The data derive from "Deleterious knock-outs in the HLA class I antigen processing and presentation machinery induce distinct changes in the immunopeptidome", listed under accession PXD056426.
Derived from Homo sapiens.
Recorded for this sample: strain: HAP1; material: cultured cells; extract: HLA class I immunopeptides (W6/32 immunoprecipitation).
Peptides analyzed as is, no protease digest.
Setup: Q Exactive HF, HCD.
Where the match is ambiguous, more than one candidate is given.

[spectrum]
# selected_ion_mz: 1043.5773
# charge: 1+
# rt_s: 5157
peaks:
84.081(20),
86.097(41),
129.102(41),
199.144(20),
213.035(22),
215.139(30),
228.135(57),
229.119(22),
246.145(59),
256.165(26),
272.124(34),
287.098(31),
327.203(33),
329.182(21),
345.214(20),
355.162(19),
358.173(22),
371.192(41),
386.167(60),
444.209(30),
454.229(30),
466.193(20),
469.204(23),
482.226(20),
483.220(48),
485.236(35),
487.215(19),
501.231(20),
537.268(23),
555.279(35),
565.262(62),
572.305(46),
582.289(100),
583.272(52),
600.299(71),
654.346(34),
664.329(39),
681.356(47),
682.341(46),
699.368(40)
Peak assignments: 246.145 is y2 +QV; 345.214 is y3 +V; 215.139 is b2 +TL; 329.182 is b3 +N; 444.209 is b4 +D; 501.231 is b5 +G; 600.299 is b6 +V; 699.368 is b7 +V; 228.135 is y2-H2O; 327.203 is y3-H2O; 483.220 is b5-H2O; 582.289 is b6-H2O; 583.272 is b6-NH3; 681.356 is b7-H2O; 682.341 is b7-NH3; 572.305 is a6; 199.144 is internal-VV; 256.165 is internal-GVV; 272.124 is internal-DGV; 287.098 is internal-NDG; 371.192 is internal-DGVV; 386.167 is internal-NDGV; 86.097 is imm(L/I)
Best candidate: TLNDGVVVQV (99%)
Calculated monoisotopic mass: 1042.5659 Da; Cleavages seen: 7 of 9; Taxon: Homo sapiens; Measured neutral mass: 1042.570 Da